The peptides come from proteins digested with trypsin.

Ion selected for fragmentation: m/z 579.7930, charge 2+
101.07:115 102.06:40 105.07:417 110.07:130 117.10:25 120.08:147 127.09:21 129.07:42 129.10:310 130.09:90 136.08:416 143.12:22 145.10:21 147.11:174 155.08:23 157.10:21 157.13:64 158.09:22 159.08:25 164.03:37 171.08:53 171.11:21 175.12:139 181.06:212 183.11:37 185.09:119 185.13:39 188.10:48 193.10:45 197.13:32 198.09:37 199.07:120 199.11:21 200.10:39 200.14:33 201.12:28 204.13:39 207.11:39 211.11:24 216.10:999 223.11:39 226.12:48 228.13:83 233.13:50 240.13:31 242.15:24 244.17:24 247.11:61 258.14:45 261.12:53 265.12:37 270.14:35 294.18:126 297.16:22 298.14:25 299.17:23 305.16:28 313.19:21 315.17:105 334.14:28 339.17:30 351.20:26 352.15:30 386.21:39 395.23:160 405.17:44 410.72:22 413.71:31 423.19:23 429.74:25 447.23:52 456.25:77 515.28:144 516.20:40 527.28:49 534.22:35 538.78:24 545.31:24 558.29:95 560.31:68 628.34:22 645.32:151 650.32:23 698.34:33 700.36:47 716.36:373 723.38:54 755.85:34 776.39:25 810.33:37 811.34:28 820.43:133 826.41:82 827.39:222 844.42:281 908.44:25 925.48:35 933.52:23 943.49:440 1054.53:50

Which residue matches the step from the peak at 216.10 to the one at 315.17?
Peak-to-peak difference 99.07; matches valine (V), residue mass 99.07.

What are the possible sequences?
  SQVQASYTFK 0.99

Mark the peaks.
y1 +K 147.11; y2 +F 294.18; y3 +T 395.23; y4 +Y 558.29; y5 +S 645.32; y6 +A 716.36; y7 +Q 844.42; y8 +V 943.49; b2 +SQ 216.10; b3 +V 315.17; y1-H2O 129.10; y1-NH3 130.09; y7-H2O 826.41; y7-NH3 827.39; y7-H2O++ 413.71; y8-H2O 925.48; y9-NH3 1054.53; y9-H2O++ 527.28; b2-H2O 198.09; b2-NH3 199.07; b3-H2O 297.16; b3-NH3 298.14; a2 188.10; int AS 159.08; int QA 200.10; int QV-CO 200.14; int QV 228.13; int YT-H2O 247.11; int YT 265.12; int VQA 299.17; int SYT-H2O 334.14; int SYT 352.15; int ASYT 423.19; imm Q 101.07; imm F 120.08; imm Y 136.08

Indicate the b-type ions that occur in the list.
b2 and b3.

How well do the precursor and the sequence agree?
Computed m/z 579.7931, giving -0.2 ppm error.

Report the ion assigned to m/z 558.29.
The annotation at m/z 558.29 is y4, which stands for the last 4 residues (YTFK), charge 1+.

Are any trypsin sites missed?
None.